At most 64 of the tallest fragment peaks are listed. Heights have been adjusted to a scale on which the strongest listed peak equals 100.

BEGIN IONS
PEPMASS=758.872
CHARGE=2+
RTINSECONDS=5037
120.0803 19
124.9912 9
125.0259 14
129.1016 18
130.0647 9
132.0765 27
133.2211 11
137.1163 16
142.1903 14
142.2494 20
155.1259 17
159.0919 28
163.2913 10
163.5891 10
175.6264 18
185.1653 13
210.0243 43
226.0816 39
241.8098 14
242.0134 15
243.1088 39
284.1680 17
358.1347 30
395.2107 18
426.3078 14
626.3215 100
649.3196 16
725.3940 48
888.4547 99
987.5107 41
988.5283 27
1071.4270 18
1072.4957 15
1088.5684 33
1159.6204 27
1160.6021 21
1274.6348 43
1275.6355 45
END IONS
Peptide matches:
#1 NQDATVYVGGLDEK(+8.01) [99%]
Molecular formula: C58[13C]6H101N15[15N]2O25
Calculated mass: 1515.7297 Da
Intensity explained: 59%
Backbone bonds with an ion: 9 of 13
Protein: Splicing factor 3B subunit 4 (SF3B4, Q15427)
Residues: 10-23
Species: Homo sapiens
Neutral mass: 1515.729 Da
Stretches of unproven order: N1-Q2, G9-D12
Peak labels:
- 626.3215: y6
- 888.4547: y8
- 725.3940: y7
- 1275.6355: y12 M+1
- 1274.6348: y12
- 987.5107: y9
- 226.0816: b2-NH3
- 243.1088: b2
- 1088.5684: y10
- 358.1347: b3
- 1159.6204: y11
- 284.1680: y2
- 155.1259: y1
- 137.1163: y1-H2O

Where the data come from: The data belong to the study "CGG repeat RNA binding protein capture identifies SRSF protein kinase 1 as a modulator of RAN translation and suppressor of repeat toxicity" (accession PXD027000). Biological source: Homo sapiens. Protease: trypsin. Fragment spectra were generated by HCD and measured on Orbitrap Fusion.